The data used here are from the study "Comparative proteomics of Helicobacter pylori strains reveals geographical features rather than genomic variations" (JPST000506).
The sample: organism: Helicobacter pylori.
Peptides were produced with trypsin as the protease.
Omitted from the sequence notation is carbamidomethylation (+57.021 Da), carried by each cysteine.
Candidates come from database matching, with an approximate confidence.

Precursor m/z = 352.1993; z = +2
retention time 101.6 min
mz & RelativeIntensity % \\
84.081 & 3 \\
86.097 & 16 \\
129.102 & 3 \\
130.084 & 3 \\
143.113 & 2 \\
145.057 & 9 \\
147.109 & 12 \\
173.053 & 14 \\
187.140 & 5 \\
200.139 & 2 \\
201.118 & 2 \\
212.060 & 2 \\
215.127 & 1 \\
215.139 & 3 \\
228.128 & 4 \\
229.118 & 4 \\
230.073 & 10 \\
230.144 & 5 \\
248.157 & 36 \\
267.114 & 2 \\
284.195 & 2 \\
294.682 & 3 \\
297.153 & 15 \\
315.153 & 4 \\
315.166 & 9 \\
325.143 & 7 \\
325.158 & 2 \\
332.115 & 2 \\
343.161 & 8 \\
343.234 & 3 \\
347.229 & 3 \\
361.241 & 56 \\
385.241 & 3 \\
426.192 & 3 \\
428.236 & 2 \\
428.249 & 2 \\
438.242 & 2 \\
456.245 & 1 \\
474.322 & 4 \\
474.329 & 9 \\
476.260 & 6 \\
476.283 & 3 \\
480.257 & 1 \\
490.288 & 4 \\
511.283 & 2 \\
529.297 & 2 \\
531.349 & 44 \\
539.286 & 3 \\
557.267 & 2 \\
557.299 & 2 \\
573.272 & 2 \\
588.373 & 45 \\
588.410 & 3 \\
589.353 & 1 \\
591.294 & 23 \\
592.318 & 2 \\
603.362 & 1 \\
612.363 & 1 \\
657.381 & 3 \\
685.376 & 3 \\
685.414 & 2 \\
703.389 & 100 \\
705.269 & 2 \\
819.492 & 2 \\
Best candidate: N[+0.9840]GGIITK, probability 0.99
Modifications: deamidation on N1
Calculated monoisotopic mass: 702.3912 Da
Matched intensity: 52%
Order taken from the database: none
Peak labels:
* 84.081 = Imm-K-NH3
* 86.097 = Imm-L/I
* 129.102 = y1-H2O
* 130.084 = y1-NH3
* 173.053 = b2
* 215.139 = int(IT)
* 230.073 = b3
* 248.157 = y2
* 284.195 = int(GII)
* 315.166 = a4
* 343.161 = b4
* 343.234 = y3-H2O
* 361.241 = y3
* 385.241 = int(GIIT)
* 428.249 = a5
* 438.242 = b5-H2O
* 456.245 = b5
* 474.329 = y4
* 529.297 = a6
* 531.349 = y5
* 539.286 = b6-H2O
* 557.299 = b6
* 588.373 = y6